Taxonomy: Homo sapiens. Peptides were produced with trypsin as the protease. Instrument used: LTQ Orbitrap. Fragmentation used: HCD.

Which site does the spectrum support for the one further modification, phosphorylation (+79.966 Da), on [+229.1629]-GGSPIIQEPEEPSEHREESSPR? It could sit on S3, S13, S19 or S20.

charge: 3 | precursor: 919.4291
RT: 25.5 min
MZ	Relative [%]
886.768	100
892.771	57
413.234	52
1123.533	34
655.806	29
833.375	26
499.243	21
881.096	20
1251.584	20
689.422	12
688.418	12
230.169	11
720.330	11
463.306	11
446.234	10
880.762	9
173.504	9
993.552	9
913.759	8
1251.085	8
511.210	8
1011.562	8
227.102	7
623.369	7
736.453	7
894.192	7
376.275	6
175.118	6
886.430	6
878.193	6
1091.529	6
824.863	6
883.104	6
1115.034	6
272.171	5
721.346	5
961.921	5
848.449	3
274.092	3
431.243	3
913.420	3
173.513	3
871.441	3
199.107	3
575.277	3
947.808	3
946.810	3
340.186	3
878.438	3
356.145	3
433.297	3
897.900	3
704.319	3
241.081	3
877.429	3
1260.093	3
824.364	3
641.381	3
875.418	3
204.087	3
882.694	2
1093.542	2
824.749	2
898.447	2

Result: site S3, [+229.1629]-GGS[+79.9663]PIIQEPEEPSEHREESSPR. The observation of y11^2 at 655.806, y14^2 at 833.375 and y19^2 at 1123.533 is consistent with S3 and inconsistent with S13. S3, not S19, is consistent with y11^2 at 655.806, y14^2 at 833.375 and y19^2 at 1123.533. ion(s): y11^2 at 655.806, y14^2 at 833.375 and y19^2 at 1123.533 | fits: S3 | does not fit: S20.

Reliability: firm
Identified fragments:
  175.118 y1
  199.107 internal EP-CO
  227.102 internal EP
  230.169 intact tag
  272.171 y2
  356.145 internal EPE
  413.234 b3-H3PO4
  446.234 y4
  499.243 y8^2
  511.210 b3
  575.277 y5
  623.369 b5-H3PO4
  655.806 y11^2
  704.319 y6
  720.330 y12^2
  721.346 b5
  736.453 b6-H3PO4
  824.364 y14-H2O^2
  824.863 y14-NH3^2
  833.375 y14^2
  886.768 precursor-H3PO4^3
  897.900 y15^2
  913.420 precursor-H2O^3
  913.759 precursor-NH3^3
  961.921 y16^2
  993.552 b8-H3PO4
  1091.529 b8
  1123.533 y19^2